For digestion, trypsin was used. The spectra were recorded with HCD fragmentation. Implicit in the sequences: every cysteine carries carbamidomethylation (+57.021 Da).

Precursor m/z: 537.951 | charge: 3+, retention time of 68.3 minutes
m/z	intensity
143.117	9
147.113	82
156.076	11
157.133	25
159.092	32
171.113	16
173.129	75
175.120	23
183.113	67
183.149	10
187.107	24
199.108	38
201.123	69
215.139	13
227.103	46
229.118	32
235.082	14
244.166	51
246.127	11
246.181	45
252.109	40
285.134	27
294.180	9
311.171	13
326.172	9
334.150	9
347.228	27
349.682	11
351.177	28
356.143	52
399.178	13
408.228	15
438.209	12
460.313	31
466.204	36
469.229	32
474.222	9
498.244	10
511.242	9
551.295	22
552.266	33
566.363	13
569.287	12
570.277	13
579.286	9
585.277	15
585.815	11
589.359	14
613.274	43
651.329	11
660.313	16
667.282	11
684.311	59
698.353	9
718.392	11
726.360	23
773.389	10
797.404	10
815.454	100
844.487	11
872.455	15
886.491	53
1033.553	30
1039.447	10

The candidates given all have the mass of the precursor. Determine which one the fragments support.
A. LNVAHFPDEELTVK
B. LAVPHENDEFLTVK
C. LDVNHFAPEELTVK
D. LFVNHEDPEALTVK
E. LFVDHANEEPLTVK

C.

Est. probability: 99%
What each peak is: 147.113 [y1] | 246.181 [y2] | 347.228 [y3] | 460.313 [y4] | 589.359 [y5] | 718.392 [y6] | 815.454 [y7] | 408.228 [y7 2+] | 886.491 [y8] | 1033.553 [y9] | 585.815 [y10 2+] | 229.118 [b2] | 579.286 [b5] | 726.360 [b6] | 797.404 [b7] | 201.123 [a2] | 551.295 [a5] | 351.177 [VNH internal] | 356.143 [PEE internal] | 399.178 [NHF internal] | 466.204 [DVNH internal] | 469.229 [PEEL internal] | 498.244 [VNHF internal] | 570.277 [PEELT internal]